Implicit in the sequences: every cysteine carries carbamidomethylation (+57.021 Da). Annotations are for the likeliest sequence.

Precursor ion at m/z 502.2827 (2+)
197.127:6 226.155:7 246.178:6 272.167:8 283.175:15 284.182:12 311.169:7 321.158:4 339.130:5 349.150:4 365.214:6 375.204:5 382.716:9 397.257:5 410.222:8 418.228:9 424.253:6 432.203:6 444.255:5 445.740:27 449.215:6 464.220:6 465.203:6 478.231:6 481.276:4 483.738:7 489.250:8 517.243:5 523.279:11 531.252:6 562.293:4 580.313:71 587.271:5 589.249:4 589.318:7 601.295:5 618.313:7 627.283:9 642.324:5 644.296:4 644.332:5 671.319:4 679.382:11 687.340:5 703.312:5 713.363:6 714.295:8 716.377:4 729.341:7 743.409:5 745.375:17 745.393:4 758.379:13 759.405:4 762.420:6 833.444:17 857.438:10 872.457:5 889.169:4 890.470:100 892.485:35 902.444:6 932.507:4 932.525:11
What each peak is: y2 (246.178); int. GAT(-h2o)V (311.169); b5 (424.253); y9 2+ (445.740); b6 (481.276); y4 (523.279); y5 (580.313); b7 (644.332); y6 (679.382); y7-NH3 (745.393); b8 (758.379); y7 (762.420); y8 (833.444); b9 (857.438); y9-H2O (872.457); y9 (890.470)
Top candidate: LGAT(-h2o)VGYNVK, probability 0.90
PTMs: dehydration on T4 | Elemental formula: C46H74N12O13 | Calculated mass: 1002.5498 Da | Bond coverage: 9 of 9 | Neutral mass: 1002.551 Da | Order not shown by the fragments: none

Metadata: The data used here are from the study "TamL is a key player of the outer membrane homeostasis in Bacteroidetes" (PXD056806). This sample is of Flavobacterium johnsoniae origin. Recorded for this sample: medium: CYE medium. The digestion used trypsin. Acquisition instrument: timsTOF Pro.